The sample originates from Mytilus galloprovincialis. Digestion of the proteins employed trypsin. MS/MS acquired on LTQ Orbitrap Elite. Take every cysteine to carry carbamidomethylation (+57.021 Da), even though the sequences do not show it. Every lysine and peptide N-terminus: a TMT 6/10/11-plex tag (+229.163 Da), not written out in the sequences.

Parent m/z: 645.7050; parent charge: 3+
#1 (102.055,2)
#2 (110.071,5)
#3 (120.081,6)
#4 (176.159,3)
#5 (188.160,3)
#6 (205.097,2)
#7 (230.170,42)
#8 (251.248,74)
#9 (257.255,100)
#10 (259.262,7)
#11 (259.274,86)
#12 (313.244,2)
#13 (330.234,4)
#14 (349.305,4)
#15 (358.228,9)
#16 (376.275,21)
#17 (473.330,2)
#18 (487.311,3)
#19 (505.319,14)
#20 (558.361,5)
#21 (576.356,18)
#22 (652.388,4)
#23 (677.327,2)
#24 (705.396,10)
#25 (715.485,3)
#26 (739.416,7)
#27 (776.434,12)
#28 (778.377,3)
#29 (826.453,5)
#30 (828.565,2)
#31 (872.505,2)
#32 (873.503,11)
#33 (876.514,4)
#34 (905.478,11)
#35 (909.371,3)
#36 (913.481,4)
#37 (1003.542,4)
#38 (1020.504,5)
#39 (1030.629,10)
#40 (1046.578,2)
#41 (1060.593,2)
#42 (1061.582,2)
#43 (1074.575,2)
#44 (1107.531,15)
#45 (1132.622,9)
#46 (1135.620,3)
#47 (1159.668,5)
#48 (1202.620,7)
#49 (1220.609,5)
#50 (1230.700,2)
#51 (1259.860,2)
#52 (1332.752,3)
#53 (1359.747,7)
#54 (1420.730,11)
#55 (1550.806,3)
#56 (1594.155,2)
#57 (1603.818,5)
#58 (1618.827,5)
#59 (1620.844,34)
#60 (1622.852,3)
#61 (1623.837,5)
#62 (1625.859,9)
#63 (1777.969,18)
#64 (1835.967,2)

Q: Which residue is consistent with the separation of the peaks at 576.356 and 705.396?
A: They sit 129.040 apart, and that matches glutamate (E) (residue mass 129.043).

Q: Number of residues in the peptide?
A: 11 residues.

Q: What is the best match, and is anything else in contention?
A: QKISDEAEAEK 99%

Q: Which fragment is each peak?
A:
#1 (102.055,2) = Imm-E
#2 (110.071,5) = unassigned
#3 (120.081,6) = unassigned
#4 (176.159,3) = unassigned
#5 (188.160,3) = unassigned
#6 (205.097,2) = unassigned
#7 (230.170,42) = tag ion
#8 (251.248,74) = unassigned
#9 (257.255,100) = unassigned
#10 (259.262,7) = unassigned
#11 (259.274,86) = unassigned
#12 (313.244,2) = unassigned
#13 (330.234,4) = a1
#14 (349.305,4) = unassigned
#15 (358.228,9) = b1
#16 (376.275,21) = y1
#17 (473.330,2) = unassigned
#18 (487.311,3) = y2-H2O
#19 (505.319,14) = y2
#20 (558.361,5) = unassigned
#21 (576.356,18) = y3
#22 (652.388,4) = unassigned
#23 (677.327,2) = unassigned
#24 (705.396,10) = y4
#25 (715.485,3) = b2
#26 (739.416,7) = unassigned
#27 (776.434,12) = y5
#28 (778.377,3) = unassigned
#29 (826.453,5) = unassigned
#30 (828.565,2) = b3
#31 (872.505,2) = unassigned
#32 (873.503,11) = unassigned
#33 (876.514,4) = unassigned
#34 (905.478,11) = y6
#35 (909.371,3) = unassigned
#36 (913.481,4) = unassigned
#37 (1003.542,4) = unassigned
#38 (1020.504,5) = y7
#39 (1030.629,10) = b5
#40 (1046.578,2) = unassigned
#41 (1060.593,2) = unassigned
#42 (1061.582,2) = unassigned
#43 (1074.575,2) = unassigned
#44 (1107.531,15) = y8
#45 (1132.622,9) = unassigned
#46 (1135.620,3) = unassigned
#47 (1159.668,5) = b6
#48 (1202.620,7) = y9-H2O
#49 (1220.609,5) = y9
#50 (1230.700,2) = b7
#51 (1259.860,2) = unassigned
#52 (1332.752,3) = unassigned
#53 (1359.747,7) = b8
#54 (1420.730,11) = unassigned
#55 (1550.806,3) = unassigned
#56 (1594.155,2) = unassigned
#57 (1603.818,5) = unassigned
#58 (1618.827,5) = unassigned
#59 (1620.844,34) = unassigned
#60 (1622.852,3) = unassigned
#61 (1623.837,5) = unassigned
#62 (1625.859,9) = unassigned
#63 (1777.969,18) = unassigned
#64 (1835.967,2) = unassigned